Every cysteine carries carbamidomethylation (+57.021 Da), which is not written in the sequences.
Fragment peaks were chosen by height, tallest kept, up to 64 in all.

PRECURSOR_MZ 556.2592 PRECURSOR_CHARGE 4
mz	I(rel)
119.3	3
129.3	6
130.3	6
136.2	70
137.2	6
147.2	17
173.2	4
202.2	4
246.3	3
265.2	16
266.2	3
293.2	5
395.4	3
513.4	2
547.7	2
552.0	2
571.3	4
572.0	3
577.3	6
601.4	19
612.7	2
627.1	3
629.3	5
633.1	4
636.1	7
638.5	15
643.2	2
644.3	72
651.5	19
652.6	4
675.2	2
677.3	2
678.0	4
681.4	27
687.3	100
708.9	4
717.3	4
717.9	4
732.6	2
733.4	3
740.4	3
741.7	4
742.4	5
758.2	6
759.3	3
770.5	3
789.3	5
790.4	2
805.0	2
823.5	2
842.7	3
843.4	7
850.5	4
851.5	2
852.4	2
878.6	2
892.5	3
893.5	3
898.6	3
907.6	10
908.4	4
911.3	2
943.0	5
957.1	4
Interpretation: YEELRDDNRLEPDGCNVK (prob. 99%)
Precursor mass error: +0.3 ppm; Backbone bonds with an ion: 7 of 17; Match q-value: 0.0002; Taxon: Drosophila melanogaster; Stretches of unproven order: L4-D7, N8-D13, G14-N16
Fragment ions: y17³⁺ = 687.3; Y immonium = 136.2; y17-H2O³⁺ or y17-NH3³⁺ = 681.4; y15³⁺ = 601.4; y11²⁺ = 651.5; y1 = 147.2; a2 = 265.2; y16-H2O³⁺ or y16-NH3³⁺ = 638.5; y5 = 577.3; b2 = 293.2; y2 = 246.3; b13²⁺ = 823.5

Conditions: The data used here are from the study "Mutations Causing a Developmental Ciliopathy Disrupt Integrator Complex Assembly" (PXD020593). Species listed for the study: Drosophila melanogaster and Homo sapiens. Proteins were subjected to digestion with trypsin. Mass spectrometer: Orbitrap Fusion. Fragment masses are of low resolution, good to about 0.5 m/z.